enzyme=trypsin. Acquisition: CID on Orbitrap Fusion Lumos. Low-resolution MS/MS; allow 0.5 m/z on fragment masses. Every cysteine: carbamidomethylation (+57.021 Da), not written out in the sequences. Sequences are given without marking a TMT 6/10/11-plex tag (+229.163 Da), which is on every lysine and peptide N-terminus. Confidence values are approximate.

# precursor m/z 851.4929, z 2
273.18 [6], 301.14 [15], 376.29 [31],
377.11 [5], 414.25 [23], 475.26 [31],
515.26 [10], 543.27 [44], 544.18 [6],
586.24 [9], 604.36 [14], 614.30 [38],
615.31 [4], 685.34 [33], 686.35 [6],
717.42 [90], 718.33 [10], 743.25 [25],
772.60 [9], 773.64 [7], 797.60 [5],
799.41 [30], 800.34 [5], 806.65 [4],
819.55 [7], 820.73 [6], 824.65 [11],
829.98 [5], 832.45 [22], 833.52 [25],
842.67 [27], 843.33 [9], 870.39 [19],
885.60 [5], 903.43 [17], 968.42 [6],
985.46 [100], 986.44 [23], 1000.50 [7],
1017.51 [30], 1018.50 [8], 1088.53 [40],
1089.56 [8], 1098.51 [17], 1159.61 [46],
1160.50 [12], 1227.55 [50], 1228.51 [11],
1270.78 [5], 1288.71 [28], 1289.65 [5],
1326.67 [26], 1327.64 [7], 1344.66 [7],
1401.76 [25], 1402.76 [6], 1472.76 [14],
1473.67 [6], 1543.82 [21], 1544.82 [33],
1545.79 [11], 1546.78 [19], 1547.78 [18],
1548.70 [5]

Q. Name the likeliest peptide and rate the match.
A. ALEAANADLEVK (high)

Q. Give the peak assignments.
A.
  273.18 a1
  301.14 b1
  376.29 y1
  377.11 y1 13C
  414.25 b2
  475.26 y2
  515.26 a3
  543.27 b3
  544.18 b3 13C
  586.24 a4 or y3-H2O
  604.36 y3
  614.30 b4
  615.31 b4 13C
  685.34 b5
  686.35 b5 13C
  717.42 y4
  718.33 y4 13C
  799.41 b6
  800.34 b6 13C
  832.45 y5
  842.67 p-H2O++
  870.39 b7
  885.60 y6-H2O
  903.43 y6
  968.42 b8-NH3
  985.46 b8
  986.44 b8 13C
  1000.50 y7-NH3
  1017.51 y7
  1018.50 y7 13C
  1088.53 y8
  1089.56 y8 13C
  1098.51 b9
  1159.61 y9
  1160.50 y9 13C
  1227.55 b10
  1228.51 b10 13C
  1288.71 y10
  1289.65 y10 13C
  1326.67 b11
  1327.64 b11 13C
  1401.76 y11
  1402.76 y11 13C

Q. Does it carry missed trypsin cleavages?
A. Count: 0.

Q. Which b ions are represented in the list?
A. b1, b2, b3, b4, b5, b6, b7, b8, b9, b10 and b11.